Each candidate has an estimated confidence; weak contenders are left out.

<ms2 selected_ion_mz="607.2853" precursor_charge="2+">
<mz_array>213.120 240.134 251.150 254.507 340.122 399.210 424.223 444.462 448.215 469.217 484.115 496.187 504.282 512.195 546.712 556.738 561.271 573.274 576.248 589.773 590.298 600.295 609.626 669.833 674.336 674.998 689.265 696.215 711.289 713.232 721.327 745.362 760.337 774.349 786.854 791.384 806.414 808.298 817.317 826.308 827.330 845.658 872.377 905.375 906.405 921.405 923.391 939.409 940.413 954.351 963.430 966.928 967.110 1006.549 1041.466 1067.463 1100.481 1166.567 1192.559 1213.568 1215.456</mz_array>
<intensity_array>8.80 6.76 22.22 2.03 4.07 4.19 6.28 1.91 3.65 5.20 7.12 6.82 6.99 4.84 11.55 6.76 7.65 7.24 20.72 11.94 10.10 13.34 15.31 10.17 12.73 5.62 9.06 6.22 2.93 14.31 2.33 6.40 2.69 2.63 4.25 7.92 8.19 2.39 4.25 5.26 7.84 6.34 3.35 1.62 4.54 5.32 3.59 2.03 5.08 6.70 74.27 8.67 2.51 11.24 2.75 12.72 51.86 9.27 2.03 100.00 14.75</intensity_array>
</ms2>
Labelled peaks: y6 791.384 | y7 +D 906.405 | y8 +G 963.430 | y9 +H 1100.481 | b2 +LH 251.150 | b6 711.289 | b7 +D 826.308 | b8 +L 939.409 | b9 +Q 1067.463 | y6-NH3 774.349 | b7-H2O 808.298 | b8-H2O 921.405 | parent 1213.568
Ranking: {"LHGDC(cam)QDLQK": 0.99}
Modified residues: carbamidomethylation on C5 | Calculated mass: 1212.5557 Da | Matched intensity: 46% | Bonds covered: 8 of 9 | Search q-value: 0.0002 | Precursor neutral mass: 1212.556 Da

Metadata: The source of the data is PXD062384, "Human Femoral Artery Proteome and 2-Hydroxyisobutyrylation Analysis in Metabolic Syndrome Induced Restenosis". The sample is from Homo sapiens. The protease here was trypsin. Measured on timsTOF Pro. Where isotope peaks gave a fragment's charge, it was converted to its singly charged m/z.